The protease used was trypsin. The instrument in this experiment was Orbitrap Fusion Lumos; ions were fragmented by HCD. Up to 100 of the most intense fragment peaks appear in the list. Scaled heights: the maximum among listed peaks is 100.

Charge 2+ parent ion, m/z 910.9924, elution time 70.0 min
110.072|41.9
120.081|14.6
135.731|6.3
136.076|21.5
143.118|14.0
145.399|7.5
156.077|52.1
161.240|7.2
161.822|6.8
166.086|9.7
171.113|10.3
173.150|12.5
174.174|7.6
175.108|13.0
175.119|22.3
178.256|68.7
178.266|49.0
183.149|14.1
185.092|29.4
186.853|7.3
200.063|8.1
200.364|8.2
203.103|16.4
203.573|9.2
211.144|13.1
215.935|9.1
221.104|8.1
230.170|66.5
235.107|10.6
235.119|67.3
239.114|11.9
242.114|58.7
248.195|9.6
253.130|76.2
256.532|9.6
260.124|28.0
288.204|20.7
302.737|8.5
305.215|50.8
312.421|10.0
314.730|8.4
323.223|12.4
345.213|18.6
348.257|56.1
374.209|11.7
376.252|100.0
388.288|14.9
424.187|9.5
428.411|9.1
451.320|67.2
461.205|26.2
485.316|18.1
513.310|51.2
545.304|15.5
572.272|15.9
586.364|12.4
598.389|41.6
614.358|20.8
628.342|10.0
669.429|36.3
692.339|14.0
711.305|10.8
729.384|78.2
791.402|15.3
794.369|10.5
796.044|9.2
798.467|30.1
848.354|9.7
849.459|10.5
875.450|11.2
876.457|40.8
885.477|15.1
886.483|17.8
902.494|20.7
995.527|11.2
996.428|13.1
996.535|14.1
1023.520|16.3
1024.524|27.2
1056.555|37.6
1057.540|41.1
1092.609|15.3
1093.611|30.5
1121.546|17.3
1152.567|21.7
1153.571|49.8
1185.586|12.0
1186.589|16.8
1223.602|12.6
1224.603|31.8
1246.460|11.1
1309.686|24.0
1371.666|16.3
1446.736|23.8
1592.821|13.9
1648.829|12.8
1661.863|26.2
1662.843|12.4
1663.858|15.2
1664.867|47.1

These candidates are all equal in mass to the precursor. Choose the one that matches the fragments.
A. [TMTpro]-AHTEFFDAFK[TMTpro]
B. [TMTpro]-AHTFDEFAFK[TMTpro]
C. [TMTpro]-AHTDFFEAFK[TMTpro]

The answer is C, [TMTpro]-AHTDFFEAFK[TMTpro].

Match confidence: confident
Fragment ions:
y1	451.320
y2	598.389
y3	669.429
y4	798.467
y6	1092.609
b1	376.252
b2	513.310
b3	614.358
b4	729.384
b5	876.457
b6	1023.520
b7	1152.567
b8	1223.602
a1	348.257
a2	485.316
a3	586.364
a6	995.527
internal FFE	424.187
immonium H	110.072
immonium F	120.081
intact tag	305.215
a6 isotope	996.535